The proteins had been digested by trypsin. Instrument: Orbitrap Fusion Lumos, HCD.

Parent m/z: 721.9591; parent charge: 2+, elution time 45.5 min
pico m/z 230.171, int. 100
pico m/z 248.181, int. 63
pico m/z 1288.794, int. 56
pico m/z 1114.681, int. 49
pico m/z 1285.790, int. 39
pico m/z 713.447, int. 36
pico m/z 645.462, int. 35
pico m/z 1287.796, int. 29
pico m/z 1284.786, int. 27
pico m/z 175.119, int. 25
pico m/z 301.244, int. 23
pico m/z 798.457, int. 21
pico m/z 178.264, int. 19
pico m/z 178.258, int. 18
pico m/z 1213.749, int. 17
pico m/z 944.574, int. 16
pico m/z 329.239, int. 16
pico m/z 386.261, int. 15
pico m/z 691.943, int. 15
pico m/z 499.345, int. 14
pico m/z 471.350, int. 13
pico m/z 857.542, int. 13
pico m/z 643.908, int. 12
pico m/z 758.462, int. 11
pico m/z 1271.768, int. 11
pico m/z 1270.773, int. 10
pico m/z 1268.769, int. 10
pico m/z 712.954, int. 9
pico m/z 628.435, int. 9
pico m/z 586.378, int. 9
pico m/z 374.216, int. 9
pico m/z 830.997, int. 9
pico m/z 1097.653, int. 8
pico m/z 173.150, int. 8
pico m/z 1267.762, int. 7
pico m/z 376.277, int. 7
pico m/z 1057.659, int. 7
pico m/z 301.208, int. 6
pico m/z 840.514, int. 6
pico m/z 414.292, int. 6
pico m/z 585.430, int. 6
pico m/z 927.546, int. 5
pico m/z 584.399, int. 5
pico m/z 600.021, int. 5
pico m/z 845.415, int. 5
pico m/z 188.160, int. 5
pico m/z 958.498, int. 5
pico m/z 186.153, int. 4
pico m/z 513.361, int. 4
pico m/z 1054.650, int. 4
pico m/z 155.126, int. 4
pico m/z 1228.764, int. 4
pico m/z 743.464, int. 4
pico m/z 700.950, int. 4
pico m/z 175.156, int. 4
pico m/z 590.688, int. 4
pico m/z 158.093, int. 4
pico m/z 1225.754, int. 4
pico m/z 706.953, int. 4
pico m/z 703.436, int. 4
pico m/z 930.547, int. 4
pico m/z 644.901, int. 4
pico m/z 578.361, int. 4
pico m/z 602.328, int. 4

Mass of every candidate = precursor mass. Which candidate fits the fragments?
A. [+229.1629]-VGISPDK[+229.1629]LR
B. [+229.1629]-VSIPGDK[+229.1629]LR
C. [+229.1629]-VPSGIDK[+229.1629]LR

Option: A; peptide: [+229.1629]-VGISPDK[+229.1629]LR. Matched b and y ions per candidate: 12 for A, 6 for B and 6 for C.

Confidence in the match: 99%
Matched peaks:
158.093	y1-NH3
175.119	y1
230.171	cleaved tag
301.244	a1
329.239	b1
386.261	b2
471.350	a3
499.345	b3
578.361	b7++
586.378	b4
628.435	y3-NH3
645.462	y3
712.954	precursor-H2O++
713.447	precursor-NH3++
743.464	y4-NH3
798.457	b6
840.514	y5-NH3
857.542	y5
927.546	y6-NH3
944.574	y6
1057.659	y7
1097.653	y8-NH3
1114.681	y8